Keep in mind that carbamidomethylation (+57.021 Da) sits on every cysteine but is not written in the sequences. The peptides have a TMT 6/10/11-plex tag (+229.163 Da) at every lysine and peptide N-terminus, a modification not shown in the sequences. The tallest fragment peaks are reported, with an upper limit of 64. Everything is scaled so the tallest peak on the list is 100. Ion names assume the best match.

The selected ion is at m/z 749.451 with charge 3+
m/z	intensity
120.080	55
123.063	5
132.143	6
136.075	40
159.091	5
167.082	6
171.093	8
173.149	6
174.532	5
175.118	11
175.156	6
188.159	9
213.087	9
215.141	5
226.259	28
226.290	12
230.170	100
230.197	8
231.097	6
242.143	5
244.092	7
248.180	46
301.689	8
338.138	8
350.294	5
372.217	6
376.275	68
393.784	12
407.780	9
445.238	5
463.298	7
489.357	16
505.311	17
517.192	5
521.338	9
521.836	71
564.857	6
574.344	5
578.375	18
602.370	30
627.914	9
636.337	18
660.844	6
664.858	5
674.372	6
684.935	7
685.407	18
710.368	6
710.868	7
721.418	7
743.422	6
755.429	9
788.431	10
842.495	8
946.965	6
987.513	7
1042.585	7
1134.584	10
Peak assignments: 376.28 = y1 +K, 505.31 = y2 +E, 602.37 = y3 +P, 301.69 = y3^2, 407.78 = b3^2 +KNI, 521.84 = b5^2 +LD, 578.38 = b6^2 +L, 627.91 = b7^2 +V, 684.94 = b8^2 +N, 120.08 = imm(F), 230.17 = tag ion
Likeliest peptide: KNILDLVNEFPEK, 0.99
Modified residues: only the fixed ones
Share of listed intensity explained: 46%
Cleavages seen: 8 of 12
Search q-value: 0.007
Source protein: Oxidoreductase NAD-binding domain-containing protein 1 (OXNAD1, Q96HP4)
Residues: 226-238
Protein's organism: Homo sapiens
Precursor neutral mass: 2245.331 Da
Order not shown by the fragments: K1-I3, L4-D5, E9-F10

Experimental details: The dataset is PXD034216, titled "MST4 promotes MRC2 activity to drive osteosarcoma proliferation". Taxonomy: Homo sapiens. Sample details: strain: SaOS-2; material: osteosarcoma cells; tmt mix: MST4 overexpression and empty vector control, three replicates each. Proteolysis was carried out with trypsin. The peptide ions were fragmented by HCD; the mass spectrometer was Orbitrap Fusion.